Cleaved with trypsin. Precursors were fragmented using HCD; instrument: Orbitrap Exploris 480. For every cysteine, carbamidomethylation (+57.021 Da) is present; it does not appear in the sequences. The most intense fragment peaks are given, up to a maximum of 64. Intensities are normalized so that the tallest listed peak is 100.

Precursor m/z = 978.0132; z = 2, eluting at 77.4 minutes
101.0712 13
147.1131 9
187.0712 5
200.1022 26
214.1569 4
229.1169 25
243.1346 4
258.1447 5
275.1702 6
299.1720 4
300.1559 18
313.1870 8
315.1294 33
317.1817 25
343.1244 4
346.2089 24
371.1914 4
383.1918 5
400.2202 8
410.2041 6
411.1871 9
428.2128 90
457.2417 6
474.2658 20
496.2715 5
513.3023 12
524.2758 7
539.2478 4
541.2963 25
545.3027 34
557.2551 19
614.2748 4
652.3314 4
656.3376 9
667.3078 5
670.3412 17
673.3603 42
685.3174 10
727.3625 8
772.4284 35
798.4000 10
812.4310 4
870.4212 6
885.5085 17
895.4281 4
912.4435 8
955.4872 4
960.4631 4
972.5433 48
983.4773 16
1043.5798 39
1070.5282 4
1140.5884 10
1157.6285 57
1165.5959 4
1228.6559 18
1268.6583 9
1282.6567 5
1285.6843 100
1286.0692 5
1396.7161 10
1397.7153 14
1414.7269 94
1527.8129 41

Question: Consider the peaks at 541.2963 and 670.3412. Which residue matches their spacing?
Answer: Gap 129.0449: glutamate (E), residue mass 129.0426.

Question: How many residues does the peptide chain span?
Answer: Residue count: 19.

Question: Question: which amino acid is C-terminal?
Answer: It is lysine (K).

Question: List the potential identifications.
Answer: IDAQIEGANASLVQAQAQK
Estimated confidence: 99%

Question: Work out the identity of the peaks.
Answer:
ion	m/z
y_1	147.1131
y_2	275.1702
y_3	346.2089
y_4	474.2658
y_5	545.3027
y_6	673.3603
y_7	772.4284
y_8	885.5085
y_9	972.5433
y_10	1043.5798
y_11	1157.6285
y_12	1228.6559
y_13	1285.6843
y_14	1414.7269
y_15	1527.8129
b_2	229.1169
b_3	300.1559
b_4	428.2128
b_5	541.2963
b_6	670.3412
b_7	727.3625
b_8	798.4000
b_9	912.4435
b_10	983.4773
b_13	1282.6567
y_2-NH3	258.1447
y_4-NH3	457.2417
y_6-NH3	656.3376
y_11-NH3	1140.5884
y_13-NH3	1268.6583
y_14-H2O	1396.7161
y_14-NH3	1397.7153
b_4-H2O	410.2041
b_4-NH3	411.1871
b_5-NH3	524.2758
b_6-H2O	652.3314
b_9-NH3	895.4281
b_12-H2O	1165.5959
a_4	400.2202
a_5	513.3023
a_10	955.4872
internal-DA	187.0712
internal-AQ	200.1022
internal-IE	243.1346
internal-VQA	299.1720
internal-AQI	313.1870
internal-DAQ	315.1294
internal-QIE	371.1914
Imm-Q	101.0712

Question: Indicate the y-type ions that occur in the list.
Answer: y1, y2, y3, y4, y5, y6, y7, y8, y9, y10, y11, y12, y13, y14 and y15.